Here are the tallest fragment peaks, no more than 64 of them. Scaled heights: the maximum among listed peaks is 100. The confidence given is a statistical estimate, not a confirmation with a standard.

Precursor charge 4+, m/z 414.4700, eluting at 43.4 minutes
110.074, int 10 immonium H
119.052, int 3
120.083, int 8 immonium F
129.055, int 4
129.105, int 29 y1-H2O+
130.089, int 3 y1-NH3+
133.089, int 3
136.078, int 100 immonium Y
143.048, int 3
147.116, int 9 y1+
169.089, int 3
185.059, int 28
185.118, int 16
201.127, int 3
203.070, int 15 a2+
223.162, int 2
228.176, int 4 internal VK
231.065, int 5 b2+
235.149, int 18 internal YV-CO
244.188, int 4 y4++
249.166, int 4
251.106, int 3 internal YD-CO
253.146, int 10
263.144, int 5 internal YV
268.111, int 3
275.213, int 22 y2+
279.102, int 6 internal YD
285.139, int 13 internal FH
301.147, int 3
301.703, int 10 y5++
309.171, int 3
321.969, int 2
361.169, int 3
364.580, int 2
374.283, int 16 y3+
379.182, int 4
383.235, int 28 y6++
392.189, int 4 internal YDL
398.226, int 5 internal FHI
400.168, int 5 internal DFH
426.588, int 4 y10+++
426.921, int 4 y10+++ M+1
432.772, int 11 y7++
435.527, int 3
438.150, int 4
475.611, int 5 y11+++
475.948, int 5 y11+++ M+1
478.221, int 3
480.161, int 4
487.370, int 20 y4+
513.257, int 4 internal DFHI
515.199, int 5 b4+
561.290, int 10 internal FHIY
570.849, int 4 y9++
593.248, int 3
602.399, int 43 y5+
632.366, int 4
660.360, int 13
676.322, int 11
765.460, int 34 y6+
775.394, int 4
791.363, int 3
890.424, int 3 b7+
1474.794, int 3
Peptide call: DDFHIYVYDLVKK
Confidence: 99%
Could also be: -
Calculated mass: 1653.8403 Da
Cleavages seen: 10 of 12
Precursor neutral mass: 1653.851 Da
Residues whose order the peaks leave open: I5-Y6

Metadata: The sample analysed here came from Homo sapiens. The spectra were recorded with HCD fragmentation.